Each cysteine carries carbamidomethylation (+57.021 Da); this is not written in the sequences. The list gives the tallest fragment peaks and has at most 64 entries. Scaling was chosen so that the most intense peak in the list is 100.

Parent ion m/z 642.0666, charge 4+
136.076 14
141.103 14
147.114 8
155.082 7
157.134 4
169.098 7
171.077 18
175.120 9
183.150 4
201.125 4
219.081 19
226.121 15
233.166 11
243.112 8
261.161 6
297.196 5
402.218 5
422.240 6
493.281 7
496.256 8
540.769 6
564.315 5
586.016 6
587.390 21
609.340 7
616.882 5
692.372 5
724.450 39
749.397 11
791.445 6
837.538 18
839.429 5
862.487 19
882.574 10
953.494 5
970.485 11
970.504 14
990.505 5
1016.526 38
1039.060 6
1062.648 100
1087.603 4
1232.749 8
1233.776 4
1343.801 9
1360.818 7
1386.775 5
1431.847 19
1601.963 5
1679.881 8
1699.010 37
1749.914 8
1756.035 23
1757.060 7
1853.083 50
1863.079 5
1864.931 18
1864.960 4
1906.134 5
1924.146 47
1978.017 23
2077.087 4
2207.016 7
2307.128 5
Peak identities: {"y1+": 175.120, "y4+": 496.256, "y5+": 609.340, "y8+": 1016.526, "y11+": 1386.775, "y14+": 1749.914, "y15+": 1864.931, "y16+": 1978.017, "y17+": 2077.087, "y17++": 1039.060, "y12-H2O++": 749.397, "a2+": 219.081, "immonium Y": 136.076}
Proposed sequence: DMNQVLDAYENKKPFYLYTGR
Estimated probability: 0.90
Monoisotopic mass: 2564.2370 Da | Source protein: Tryptophan--tRNA ligase, cytoplasmic (WARS1, P23381) | Position in protein: 142-162 | Order taken from the database: D1-Q4, A8-E10, N11-K13, P14-Y16, Y18-G20

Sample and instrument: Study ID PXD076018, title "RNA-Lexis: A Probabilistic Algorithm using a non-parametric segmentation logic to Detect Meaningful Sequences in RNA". Biological source: Homo sapiens. The protease used was trypsin. The instrument in this experiment was Orbitrap Exploris 480. These are deconvoluted peaks, so an ion of higher charge, the precursor included, can appear at its 1+ m/z.